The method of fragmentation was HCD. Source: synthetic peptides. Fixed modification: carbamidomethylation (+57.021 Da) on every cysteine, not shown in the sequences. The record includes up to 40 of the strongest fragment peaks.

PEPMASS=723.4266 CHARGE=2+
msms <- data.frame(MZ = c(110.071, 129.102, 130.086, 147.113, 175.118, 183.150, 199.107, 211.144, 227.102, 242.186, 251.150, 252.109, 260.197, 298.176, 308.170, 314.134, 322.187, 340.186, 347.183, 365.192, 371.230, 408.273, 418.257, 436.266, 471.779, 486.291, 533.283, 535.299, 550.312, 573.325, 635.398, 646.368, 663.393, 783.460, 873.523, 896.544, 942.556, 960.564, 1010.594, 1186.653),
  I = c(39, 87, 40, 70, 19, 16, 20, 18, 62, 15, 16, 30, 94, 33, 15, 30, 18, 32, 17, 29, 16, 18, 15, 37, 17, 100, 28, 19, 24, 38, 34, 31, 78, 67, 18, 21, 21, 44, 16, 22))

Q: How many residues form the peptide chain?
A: Length: 13 residues.

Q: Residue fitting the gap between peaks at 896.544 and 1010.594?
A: Spacing 114.050 -> asparagine (N), residue mass 114.043.

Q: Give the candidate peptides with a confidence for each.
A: KGLHNLPLSPELK (confident)

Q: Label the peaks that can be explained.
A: 486.291 is y4+; 260.197 is y2+; 129.102 is y1-H2O+; 663.393 is b6+; 147.113 is y1+; 783.460 is y7+; 227.102 is internal-PE; 960.564 is b9+; 130.086 is y1-NH3+; 110.071 is immonium H; 573.325 is y5+; 436.266 is b4+; 635.398 is a6+; 298.176 is internal-PLS; 340.186 is internal-PEL; 646.368 is b6-NH3+; 252.109 is internal-HN; 314.134 is internal-SPE; 365.192 is internal-LHN; 533.283 is b5-NH3+; 550.312 is b5+; 1186.653 is b11+; 942.556 is b9-H2O+; 896.544 is y8+; 199.107 is internal-PE-CO; 211.144 is internal-LP; 408.273 is a4+; 873.523 is b8+; 471.779 is b9-H2O++; 251.150 is internal-LH; 183.150 is internal-LP-CO; 1010.594 is y9+; 371.230 is y3-H2O+; 418.257 is b4-H2O+; 242.186 is y2-H2O+; 308.170 is internal-GLH

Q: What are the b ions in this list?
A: b4, b5, b6, b8, b9 and b11.

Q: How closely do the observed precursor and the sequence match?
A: The computed m/z is 723.4274; the error is therefore -1.1 ppm.

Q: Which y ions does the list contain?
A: y1, y2, y4, y5, y7, y8 and y9.

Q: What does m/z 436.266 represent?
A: m/z 436.266: b4+, the first 4 residues (KGLH), charge 1+.